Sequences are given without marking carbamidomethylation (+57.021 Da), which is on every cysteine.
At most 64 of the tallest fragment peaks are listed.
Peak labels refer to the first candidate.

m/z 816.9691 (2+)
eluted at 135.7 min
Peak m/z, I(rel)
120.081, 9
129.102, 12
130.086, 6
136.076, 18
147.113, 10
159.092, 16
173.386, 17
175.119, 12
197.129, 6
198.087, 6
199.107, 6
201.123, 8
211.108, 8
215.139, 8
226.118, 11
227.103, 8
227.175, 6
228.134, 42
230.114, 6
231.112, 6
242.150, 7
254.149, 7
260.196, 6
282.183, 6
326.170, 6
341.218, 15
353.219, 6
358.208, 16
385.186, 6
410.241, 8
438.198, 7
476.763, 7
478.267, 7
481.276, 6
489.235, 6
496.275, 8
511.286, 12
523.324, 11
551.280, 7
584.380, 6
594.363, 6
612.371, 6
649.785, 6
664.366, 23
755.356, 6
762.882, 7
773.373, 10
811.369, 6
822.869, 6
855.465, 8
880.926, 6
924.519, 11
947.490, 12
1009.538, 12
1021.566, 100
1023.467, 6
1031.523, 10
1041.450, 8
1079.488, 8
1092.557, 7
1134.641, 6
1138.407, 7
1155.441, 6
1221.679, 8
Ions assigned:
ion	m/z
y(1)+ +K	147.113
y(3)+ +PN	358.208
y(5)+ +IL	584.380
y(9)+	924.519
y(10)+ +P	1021.566
y(10)++	511.286
y(11)+ +L	1134.641
y(12)+ +S	1221.679
b(2)+ +VQ	228.134
b(3)+ +L	341.218
b(6)+ +ASL	612.371
y(1)-H2O+	129.102
y(1)-NH3+	130.086
b(2)-NH3+	211.108
b(5)-H2O+	481.276
b(6)-H2O+	594.363
int(PAG)	226.118
int(PPAGD)	438.198
int(PPAGDI)	551.280
ID: VQLASLPPAGDILPNK (very strong)
Mods: none
Monoisotopic mass: 1631.9247 Da
Error: -0.6 ppm
Intensity explained: 44%
Cleavages seen: 9 of 15
Observed mass: 1631.924 Da
Stretches of unproven order: V1-Q2, P8-D11, P14-N15

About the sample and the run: Recorded for this sample: organism: human gut microbiota; material: fecal microbes (stool). Digest: trypsin. Recorded with HCD fragmentation (instrument: Orbitrap Fusion).